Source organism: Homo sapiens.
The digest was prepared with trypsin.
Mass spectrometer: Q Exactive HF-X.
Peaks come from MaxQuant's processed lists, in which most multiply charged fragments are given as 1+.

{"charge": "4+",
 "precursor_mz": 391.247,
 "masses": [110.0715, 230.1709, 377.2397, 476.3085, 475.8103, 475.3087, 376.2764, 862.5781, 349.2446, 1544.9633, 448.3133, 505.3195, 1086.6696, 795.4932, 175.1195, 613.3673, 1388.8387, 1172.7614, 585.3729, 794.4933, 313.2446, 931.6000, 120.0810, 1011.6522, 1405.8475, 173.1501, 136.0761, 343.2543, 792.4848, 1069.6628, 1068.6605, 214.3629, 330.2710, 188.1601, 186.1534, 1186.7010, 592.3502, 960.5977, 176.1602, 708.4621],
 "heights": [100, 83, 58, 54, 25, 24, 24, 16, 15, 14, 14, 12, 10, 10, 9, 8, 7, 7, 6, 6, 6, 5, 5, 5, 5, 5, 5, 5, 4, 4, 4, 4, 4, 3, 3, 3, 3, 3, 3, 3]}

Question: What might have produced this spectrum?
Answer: [+229.1629]-FVHSK[+229.1629]EK[+229.1629] (confident, 99%)

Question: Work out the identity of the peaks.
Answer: 376.2764 -> y1, 505.3195 -> y2, 862.5781 -> y3, 475.3087 -> y4^2, 1086.6696 -> y5, 377.2397 -> b1, 476.3085 -> b2, 613.3673 -> b3, 1186.7010 -> b6, 931.6000 -> y4-18, 1068.6605 -> y5-18, 349.2446 -> a1, 448.3133 -> a2, 585.3729 -> a3, 110.0715 -> imm. H, 120.0810 -> imm. F, 230.1709 -> intact tag, 475.8103 -> y4^2 iso1, 1069.6628 -> y5-18 iso1

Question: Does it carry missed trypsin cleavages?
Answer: 1 missed, following K5.

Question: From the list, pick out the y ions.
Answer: y1, y2, y3, y4 and y5.

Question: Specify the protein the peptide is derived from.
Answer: Extracellular matrix organizing protein FRAS1 (FRAS1, Q86XX4), residues 1180 to 1186.